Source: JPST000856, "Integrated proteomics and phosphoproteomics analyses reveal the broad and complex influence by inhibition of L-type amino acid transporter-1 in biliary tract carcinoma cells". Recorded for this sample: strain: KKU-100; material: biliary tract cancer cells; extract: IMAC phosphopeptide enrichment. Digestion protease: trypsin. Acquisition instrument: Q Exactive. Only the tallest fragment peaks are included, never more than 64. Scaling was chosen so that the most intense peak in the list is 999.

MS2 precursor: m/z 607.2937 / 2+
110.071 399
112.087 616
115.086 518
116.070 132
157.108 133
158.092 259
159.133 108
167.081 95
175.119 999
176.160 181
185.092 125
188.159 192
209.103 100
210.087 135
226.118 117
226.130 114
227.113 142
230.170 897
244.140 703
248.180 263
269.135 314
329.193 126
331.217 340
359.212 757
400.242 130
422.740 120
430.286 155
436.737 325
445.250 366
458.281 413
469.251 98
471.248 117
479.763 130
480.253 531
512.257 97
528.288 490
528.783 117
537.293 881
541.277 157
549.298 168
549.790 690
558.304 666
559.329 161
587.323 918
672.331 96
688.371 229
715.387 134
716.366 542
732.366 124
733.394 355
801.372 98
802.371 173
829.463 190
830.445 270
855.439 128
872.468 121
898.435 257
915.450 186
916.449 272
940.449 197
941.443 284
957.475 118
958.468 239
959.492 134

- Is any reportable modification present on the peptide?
  Yes, the peptide carries a TMT 6/10/11-plex tag on the N-terminus and phosphorylation on S6.

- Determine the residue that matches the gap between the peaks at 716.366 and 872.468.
  gap=156.102; residue=arginine (R); residue mass=156.101

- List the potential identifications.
  [TMT6plex]-EVEERS[Phospho]R, 0.99

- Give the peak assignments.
  112.087  imm R-NH3
157.108  y1-H2O
158.092  y1-NH3
175.119  y1
230.170  whole tag
244.140  y2-H3PO4
331.217  a1
359.212  b1
400.242  y3-H3PO4
430.286  a2
436.737  b5^2+
458.281  b2
471.248  b6-H3PO4^2+
558.304  parent-H3PO4^2+
559.329  a3
587.323  b3
688.371  a4
716.366  b4
855.439  b5-NH3
872.468  b5

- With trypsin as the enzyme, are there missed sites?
  1 missed, following R5.